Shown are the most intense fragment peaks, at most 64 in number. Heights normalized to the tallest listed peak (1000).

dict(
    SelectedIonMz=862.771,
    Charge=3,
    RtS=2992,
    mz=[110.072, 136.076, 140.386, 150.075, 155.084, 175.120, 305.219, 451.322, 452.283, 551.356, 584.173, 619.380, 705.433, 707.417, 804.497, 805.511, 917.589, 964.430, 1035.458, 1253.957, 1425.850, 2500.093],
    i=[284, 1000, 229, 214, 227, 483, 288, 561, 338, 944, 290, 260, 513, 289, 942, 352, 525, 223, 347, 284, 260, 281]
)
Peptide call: (+304.21)-FVPGVIYVDEGAAC(+57.02)GQSLEDR
Reliability: 90%
Bond coverage: 8 of 20 | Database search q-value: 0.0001 | Observed mass: 2585.291 Da | Order not fixed by the main ion series: P3-G4, Y7-A12, C14-D20
Fragment assignments: immonium Y at 136.076 | int(PG) at 155.084 | y1 at 175.120 | whole tag at 305.219 | b1 at 452.283 | b2 at 551.356 | b4 at 705.433 | b5 at 804.497 | b6 at 917.589 | y8 at 964.430 | y9 at 1035.458

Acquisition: Taxon: Mus musculus. Protease for the digest: trypsin. The mass spectrometer used for acquisition was Orbitrap Fusion Lumos.